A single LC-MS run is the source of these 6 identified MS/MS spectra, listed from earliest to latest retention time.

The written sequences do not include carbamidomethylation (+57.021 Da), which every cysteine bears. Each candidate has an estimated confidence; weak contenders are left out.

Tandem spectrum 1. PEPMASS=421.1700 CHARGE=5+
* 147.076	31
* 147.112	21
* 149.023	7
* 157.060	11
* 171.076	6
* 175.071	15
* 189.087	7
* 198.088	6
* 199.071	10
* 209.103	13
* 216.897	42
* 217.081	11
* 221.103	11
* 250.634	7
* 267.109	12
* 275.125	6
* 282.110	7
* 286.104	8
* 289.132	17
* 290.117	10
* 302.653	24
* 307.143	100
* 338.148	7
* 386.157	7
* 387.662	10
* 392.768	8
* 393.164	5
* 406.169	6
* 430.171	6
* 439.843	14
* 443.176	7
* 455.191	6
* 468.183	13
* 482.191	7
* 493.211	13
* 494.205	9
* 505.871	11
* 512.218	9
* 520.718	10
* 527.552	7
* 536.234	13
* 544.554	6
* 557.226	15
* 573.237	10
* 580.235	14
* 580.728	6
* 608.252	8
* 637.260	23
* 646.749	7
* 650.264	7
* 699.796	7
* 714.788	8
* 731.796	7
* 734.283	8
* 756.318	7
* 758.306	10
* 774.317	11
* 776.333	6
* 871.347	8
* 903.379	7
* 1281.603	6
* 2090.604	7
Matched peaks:
| m/z | ion |
|---|---|
| 147.11 | y1 |
| 307.14 | y2 |
| 493.21 | y4 |
| 580.24 | y5 |
| 637.26 | y6 |
| 774.32 | y7 |
| 387.66 | y7++ |
| 520.72 | y9++ |
| 393.16 | y10+++ |
| 557.23 | y14+++ |
| 217.08 | b2 |
| 289.13 | y2-H2O |
| 290.12 | y2-NH3 |
| 282.11 | y5-NH3++ |
| 443.18 | y8-H2O++ |
| 580.73 | y10-NH3++ |
| 199.07 | b2-H2O |
| 286.10 | b3-H2O |
| 189.09 | a2 |
| 147.08 | internal SS-CO |
| 157.06 | internal SS-H2O |
| 175.07 | internal SS |
| 209.10 | internal AH |
| 267.11 | internal HE |
| 275.13 | internal HH |
| 338.15 | internal EAH |
Interpretation: (+42.01)-SSSEAHM(+15.99)HHHEHGSADCK, 0.98
Monoisotopic mass: 2100.8126 Da | Bond coverage: 10 of 17 | Protein match: Expressed conserved protein (EmuJ_000108800, A0A087VYA2) | Protein positions: 2-19 | Measured neutral mass: 2100.814 Da | Residues whose order the peaks leave open: S1-S2, S3-E4, A5-H8, H10-E11, A15-D16

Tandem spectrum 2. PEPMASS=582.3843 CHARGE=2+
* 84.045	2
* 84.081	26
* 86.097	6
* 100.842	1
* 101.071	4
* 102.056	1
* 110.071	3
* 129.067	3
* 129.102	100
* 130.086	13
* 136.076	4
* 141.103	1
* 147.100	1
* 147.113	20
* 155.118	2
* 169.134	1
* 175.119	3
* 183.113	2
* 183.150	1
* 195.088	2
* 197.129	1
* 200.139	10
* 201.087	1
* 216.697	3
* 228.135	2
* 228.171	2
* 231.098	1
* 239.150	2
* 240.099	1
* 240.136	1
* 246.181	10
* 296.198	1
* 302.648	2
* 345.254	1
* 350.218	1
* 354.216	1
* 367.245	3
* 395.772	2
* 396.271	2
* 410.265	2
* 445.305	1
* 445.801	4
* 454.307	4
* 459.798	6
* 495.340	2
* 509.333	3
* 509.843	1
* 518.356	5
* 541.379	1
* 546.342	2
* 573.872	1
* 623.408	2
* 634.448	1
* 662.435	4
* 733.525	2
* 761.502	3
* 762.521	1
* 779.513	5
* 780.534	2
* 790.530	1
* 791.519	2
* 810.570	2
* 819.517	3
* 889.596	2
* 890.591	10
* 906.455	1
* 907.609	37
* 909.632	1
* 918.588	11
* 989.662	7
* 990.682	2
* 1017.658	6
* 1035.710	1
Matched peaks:
| m/z | ion |
|---|---|
| 147.11 | y1 |
| 246.18 | y2 |
| 345.25 | y3 |
| 541.38 | y5 |
| 810.57 | y7 |
| 907.61 | y8 |
| 454.31 | y8++ |
| 1035.71 | y9 |
| 518.36 | y9++ |
| 129.07 | b2 |
| 354.22 | b4 |
| 623.41 | b6 |
| 819.52 | b8 |
| 410.27 | b8++ |
| 918.59 | b9 |
| 459.80 | b9++ |
| 1017.66 | b10 |
| 509.33 | b10++ |
| 129.10 | y1-H2O |
| 130.09 | y1-NH3 |
| 228.17 | y2-H2O |
| 890.59 | y8-NH3 |
| 445.80 | y8-NH3++ |
| 509.84 | y9-NH3++ |
| 239.15 | b3-H2O |
| 240.14 | b3-NH3 |
| 101.07 | a2 |
| 989.66 | a10 |
| 573.87 | precursor-NH3++ |
| 169.13 | internal PV-CO |
| 197.13 | internal PV |
| 200.14 | internal AK |
| 296.20 | internal PVV |
| 367.25 | internal PIR |
| 495.34 | internal KPIR |
| 662.44 | internal PIRPVV |
| 84.08 | K-NH3 immonium |
| 86.10 | L/I immonium |
Interpretation: GAKPIRPVVVK, 0.99
Monoisotopic mass: 1162.7550 Da | Bond coverage: 7 of 10 | Protein match: Elongation factor 1 delta (EmuJ_000517100, A0A068Y6R4) | Protein positions: 107-117 | Measured neutral mass: 1162.754 Da | Residues whose order the peaks leave open: G1-A2, I5-R6, P7-V8

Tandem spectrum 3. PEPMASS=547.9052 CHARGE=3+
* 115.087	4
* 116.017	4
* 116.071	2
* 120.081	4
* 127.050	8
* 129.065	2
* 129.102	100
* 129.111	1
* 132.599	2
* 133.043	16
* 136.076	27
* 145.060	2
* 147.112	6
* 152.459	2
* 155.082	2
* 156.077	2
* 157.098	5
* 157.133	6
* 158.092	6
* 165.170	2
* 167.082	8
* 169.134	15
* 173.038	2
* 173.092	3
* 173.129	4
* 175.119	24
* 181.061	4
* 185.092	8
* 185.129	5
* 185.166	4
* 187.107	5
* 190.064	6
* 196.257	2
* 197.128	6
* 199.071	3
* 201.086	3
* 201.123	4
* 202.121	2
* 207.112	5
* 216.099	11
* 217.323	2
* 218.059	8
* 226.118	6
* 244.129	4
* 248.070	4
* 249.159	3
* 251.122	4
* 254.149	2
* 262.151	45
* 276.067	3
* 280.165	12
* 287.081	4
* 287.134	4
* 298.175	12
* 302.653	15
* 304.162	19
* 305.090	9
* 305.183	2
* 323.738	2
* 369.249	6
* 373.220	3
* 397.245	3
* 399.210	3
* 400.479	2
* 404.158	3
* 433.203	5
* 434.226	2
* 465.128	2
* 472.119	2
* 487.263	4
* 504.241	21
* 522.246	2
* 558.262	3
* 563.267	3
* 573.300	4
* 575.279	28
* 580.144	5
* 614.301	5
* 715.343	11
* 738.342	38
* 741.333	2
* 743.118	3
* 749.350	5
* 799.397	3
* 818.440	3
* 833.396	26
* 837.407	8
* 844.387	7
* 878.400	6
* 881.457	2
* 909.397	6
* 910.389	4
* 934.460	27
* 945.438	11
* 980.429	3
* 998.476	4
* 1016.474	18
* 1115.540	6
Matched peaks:
| m/z | ion |
|---|---|
| 175.12 | y1 |
| 304.16 | y2 |
| 433.20 | y3 |
| 504.24 | y4 |
| 575.28 | y5 |
| 738.34 | y6 |
| 837.41 | y7 |
| 934.46 | y8 |
| 741.33 | y13++ |
| 218.06 | b2 |
| 305.09 | b3 |
| 465.13 | b4 |
| 580.14 | b5 |
| 158.09 | y1-NH3 |
| 287.13 | y2-NH3 |
| 287.08 | b3-H2O |
| 133.04 | a1 |
| 190.06 | a2 |
| 404.16 | internal CDK |
| 136.08 | Y immonium |
Interpretation: CGSCDKPVYAAEER, 0.99
Monoisotopic mass: 1640.6923 Da | Bond coverage: 13 of 13 | Protein match: Cysteine and glycine rich protein 1 (EmuJ_000893500, A0A068YGD9) | Protein positions: 5-18 | Measured neutral mass: 1640.694 Da | Residues whose order the peaks leave open: none
Likely interfering peptide: VKPSLVATETSQHSR, 3+, precursor 547.30. Ions: y2 262.15, y3 399.21, y5 614.30, y6 715.34, y7 844.39, y8 945.44, y9 1016.47, y10 1115.54

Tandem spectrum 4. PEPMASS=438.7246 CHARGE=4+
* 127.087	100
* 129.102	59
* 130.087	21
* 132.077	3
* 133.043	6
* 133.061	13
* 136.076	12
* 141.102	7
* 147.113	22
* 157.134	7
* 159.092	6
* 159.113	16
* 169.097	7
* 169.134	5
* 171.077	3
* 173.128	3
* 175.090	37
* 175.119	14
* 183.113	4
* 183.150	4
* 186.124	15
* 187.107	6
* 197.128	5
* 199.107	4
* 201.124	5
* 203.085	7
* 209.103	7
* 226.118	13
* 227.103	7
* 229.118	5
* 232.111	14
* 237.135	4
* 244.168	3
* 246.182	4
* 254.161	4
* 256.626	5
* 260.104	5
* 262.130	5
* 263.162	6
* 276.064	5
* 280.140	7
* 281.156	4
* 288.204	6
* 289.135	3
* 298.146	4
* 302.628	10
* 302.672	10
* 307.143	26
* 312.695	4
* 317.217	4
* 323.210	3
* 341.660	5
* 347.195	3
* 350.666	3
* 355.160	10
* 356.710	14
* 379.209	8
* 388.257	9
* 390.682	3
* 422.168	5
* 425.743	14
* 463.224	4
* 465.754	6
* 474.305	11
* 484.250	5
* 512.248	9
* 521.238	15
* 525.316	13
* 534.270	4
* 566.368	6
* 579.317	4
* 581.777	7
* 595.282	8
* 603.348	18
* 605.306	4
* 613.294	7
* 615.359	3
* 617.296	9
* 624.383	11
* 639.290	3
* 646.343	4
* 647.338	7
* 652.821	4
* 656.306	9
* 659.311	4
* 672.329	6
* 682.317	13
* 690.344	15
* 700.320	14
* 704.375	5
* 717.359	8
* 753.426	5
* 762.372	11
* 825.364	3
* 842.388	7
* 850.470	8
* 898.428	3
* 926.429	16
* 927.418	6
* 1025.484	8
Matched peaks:
| m/z | ion |
|---|---|
| 147.11 | y1 |
| 246.18 | y2 |
| 317.22 | y3 |
| 159.11 | y3++ |
| 388.26 | y4 |
| 525.32 | y5 |
| 263.16 | y5++ |
| 624.38 | y6 |
| 312.70 | y6++ |
| 753.43 | y7 |
| 850.47 | y8 |
| 425.74 | y8++ |
| 203.09 | b2 |
| 129.10 | y1-H2O |
| 130.09 | y1-NH3 |
| 175.09 | a2 |
Interpretation: AMPREETSPEVHAAVK, 0.99
Monoisotopic mass: 1750.8672 Da | Bond coverage: 9 of 15 | Protein match: Heterolocus tagous nuclear ribonucleoprotein A1 (EmuJ_000806900, A0A068YB60) | Protein positions: 88-103 | Measured neutral mass: 1750.869 Da | Residues whose order the peaks leave open: A1-M2, P3-S8

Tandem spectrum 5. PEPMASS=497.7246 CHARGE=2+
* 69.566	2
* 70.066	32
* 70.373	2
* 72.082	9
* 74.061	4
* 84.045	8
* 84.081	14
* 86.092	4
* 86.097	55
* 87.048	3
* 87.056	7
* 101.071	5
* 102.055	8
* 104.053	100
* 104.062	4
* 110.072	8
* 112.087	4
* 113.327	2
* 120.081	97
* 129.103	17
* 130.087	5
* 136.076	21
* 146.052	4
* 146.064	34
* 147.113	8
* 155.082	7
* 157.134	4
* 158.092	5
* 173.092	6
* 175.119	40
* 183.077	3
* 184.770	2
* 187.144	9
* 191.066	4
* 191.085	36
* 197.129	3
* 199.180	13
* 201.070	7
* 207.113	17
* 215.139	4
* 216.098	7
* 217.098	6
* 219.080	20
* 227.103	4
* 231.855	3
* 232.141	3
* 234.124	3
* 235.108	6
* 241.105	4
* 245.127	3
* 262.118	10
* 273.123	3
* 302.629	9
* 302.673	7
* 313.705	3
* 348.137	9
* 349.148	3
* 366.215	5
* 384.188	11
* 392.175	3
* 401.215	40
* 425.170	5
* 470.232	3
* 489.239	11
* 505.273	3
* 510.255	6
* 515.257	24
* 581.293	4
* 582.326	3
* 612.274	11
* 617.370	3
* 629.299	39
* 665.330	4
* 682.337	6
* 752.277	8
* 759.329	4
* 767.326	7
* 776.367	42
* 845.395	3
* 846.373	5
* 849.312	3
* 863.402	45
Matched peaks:
| m/z | ion |
|---|---|
| 175.12 | y1 |
| 401.22 | y3 |
| 515.26 | y4 |
| 629.30 | y5 |
| 776.37 | y6 |
| 863.40 | y7 |
| 219.08 | b2 |
| 158.09 | y1-NH3 |
| 384.19 | y3-NH3 |
| 612.27 | y5-NH3 |
| 845.40 | y7-H2O |
| 846.37 | y7-NH3 |
| 201.07 | b2-H2O |
| 348.14 | b3-H2O |
| 191.09 | a2 |
| 207.11 | internal SF-CO |
| 217.10 | internal SF-H2O |
| 227.10 | internal PE |
| 234.12 | internal FN-CO |
| 235.11 | internal SF |
| 262.12 | internal FN |
| 349.15 | internal SFN |
| 70.07 | P immonium |
| 84.05 | E-H2O immonium |
| 87.06 | N immonium |
| 102.06 | E immonium |
| 104.05 | M immonium |
| 112.09 | R-NH3 immonium |
| 120.08 | F immonium |
Interpretation: MSFNNPER, 0.99
Monoisotopic mass: 993.4338 Da | Bond coverage: 6 of 7 | Protein match: UV excision repair protein RAD23 (EmuJ_000444000, A0A068XXQ2) | Protein positions: 162-169 | Measured neutral mass: 993.435 Da | Residues whose order the peaks leave open: P6-E7

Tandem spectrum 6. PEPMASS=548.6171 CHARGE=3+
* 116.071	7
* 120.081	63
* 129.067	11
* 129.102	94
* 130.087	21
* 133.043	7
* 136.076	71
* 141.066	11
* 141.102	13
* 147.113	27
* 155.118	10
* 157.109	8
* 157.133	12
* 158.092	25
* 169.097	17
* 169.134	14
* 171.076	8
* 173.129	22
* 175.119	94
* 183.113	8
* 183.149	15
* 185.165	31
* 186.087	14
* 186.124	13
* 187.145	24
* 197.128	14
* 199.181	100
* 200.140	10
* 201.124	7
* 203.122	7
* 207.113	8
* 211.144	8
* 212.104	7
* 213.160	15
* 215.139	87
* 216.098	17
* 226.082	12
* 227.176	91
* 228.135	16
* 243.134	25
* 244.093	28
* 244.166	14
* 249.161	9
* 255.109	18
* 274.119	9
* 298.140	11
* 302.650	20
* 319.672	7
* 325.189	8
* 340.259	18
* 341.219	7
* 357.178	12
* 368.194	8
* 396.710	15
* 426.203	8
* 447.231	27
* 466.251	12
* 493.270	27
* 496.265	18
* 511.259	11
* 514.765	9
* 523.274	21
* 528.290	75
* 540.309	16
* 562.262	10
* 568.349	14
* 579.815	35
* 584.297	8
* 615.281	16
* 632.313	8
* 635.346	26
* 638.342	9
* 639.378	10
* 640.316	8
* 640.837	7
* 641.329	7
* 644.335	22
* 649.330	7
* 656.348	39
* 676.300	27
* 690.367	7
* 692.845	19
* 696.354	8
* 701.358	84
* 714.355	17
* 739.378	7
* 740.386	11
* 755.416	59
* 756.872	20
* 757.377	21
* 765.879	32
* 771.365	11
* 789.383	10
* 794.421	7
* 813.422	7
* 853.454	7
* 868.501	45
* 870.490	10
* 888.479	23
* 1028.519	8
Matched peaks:
| m/z | ion |
|---|---|
| 175.12 | y1 |
| 632.31 | y5 |
| 466.25 | y8++ |
| 523.27 | y9++ |
| 579.82 | y10++ |
| 644.34 | y11++ |
| 701.36 | y12++ |
| 765.88 | y13++ |
| 243.13 | b2 |
| 357.18 | b3 |
| 157.11 | y1-H2O |
| 158.09 | y1-NH3 |
| 615.28 | y5-NH3 |
| 714.36 | y6-NH3 |
| 813.42 | y7-NH3 |
| 1028.52 | y9-NH3 |
| 514.77 | y9-NH3++ |
| 692.85 | y12-NH3++ |
| 756.87 | y13-H2O++ |
| 215.14 | a2 |
| 757.38 | y13-H2O++ 13C |
Interpretation: LENELNTVVGERDR, 0.99
Monoisotopic mass: 1642.8275 Da | Bond coverage: 8 of 13 | Protein match: CAP GLY domain containing linker protein 1 (EmuJ_000804700, A0A068YE46) | Protein positions: 80-93 | Measured neutral mass: 1642.829 Da | Residues whose order the peaks leave open: T7-V9, G10-D13

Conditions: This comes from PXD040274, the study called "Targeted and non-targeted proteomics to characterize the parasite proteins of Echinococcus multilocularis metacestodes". Species of origin: Echinococcus multilocularis. Sample details: material: metacestode vesicle tissue; method: nanoLC C18, Q Exactive, data-dependent label-free. Proteins were proteolysed with trypsin. Fragmentation method: HCD.